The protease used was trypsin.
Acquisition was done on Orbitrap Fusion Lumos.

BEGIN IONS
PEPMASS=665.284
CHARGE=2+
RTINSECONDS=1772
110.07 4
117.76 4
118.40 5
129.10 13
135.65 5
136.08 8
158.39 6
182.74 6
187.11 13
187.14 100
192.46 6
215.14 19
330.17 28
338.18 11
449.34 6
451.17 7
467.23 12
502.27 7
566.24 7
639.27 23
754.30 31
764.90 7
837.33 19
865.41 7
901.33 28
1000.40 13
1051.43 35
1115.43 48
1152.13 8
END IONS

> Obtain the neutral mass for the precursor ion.
M = (m/z − 1.00728) × 2 = 1328.553 Da.

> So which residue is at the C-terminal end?
Arginine (R)

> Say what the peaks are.
ion	m/z
a2	187.14
y9	1115.43
y9-64	1051.43
y6	754.30
b3	330.17
y7	901.33
y5	639.27
y7-64	837.33
b2	215.14
y8	1000.40
y3	467.23
y2	338.18
immonium Y	136.08
y7(2+)	451.17

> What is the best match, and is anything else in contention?
* TIDVM[Oxidation]N[Deamidated]GDEYR	0.99

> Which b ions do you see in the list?
b2 and b3.

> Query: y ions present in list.
y2, y3, y5, y6, y7, y8 and y9.

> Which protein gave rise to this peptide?
SusC/RagA family protein (CTM58_09530, A0A2M8TWG0), residues 263 to 273; the same sequence is also encoded elsewhere (other genes: 12).

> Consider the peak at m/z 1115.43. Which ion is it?
m/z 1115.43, ion y9, the last 9 residues (DVMNGDEYR), charge 1+.